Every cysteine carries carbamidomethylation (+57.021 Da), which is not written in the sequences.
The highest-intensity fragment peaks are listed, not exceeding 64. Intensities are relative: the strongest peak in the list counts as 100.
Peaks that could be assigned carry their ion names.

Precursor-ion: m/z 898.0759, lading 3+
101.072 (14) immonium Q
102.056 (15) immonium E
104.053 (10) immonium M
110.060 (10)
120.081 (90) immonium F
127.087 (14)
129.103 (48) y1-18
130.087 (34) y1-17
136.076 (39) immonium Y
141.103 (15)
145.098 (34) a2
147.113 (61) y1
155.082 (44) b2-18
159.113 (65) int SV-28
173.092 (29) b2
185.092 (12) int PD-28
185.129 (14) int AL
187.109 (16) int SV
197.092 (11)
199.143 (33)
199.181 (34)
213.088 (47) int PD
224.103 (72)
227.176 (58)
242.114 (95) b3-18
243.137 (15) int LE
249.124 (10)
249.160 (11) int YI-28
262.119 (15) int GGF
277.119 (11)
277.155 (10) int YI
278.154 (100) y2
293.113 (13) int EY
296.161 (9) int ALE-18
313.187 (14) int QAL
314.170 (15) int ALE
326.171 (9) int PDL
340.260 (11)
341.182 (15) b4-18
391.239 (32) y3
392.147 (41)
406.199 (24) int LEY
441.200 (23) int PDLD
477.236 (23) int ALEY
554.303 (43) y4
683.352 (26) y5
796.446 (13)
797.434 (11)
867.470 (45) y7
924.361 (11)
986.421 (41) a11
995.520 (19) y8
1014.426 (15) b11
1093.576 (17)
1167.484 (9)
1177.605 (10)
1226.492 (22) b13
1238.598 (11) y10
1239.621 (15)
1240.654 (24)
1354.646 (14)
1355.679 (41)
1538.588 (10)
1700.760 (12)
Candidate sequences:
1) ATSVGDEGGFAPDLDNEQALEYIMK, carrying a sodium ion in place of a proton (+21.982 Da) at an undetermined site	uncertain

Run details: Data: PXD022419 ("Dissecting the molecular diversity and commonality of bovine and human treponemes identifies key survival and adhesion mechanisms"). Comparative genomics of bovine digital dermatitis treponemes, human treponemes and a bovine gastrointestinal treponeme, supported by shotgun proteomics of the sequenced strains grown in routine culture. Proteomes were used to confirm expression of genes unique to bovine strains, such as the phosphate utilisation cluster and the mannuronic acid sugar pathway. Conditions of this sample: material: cell pellet. The digest was prepared with trypsin. These spectra were measured on Q Exactive.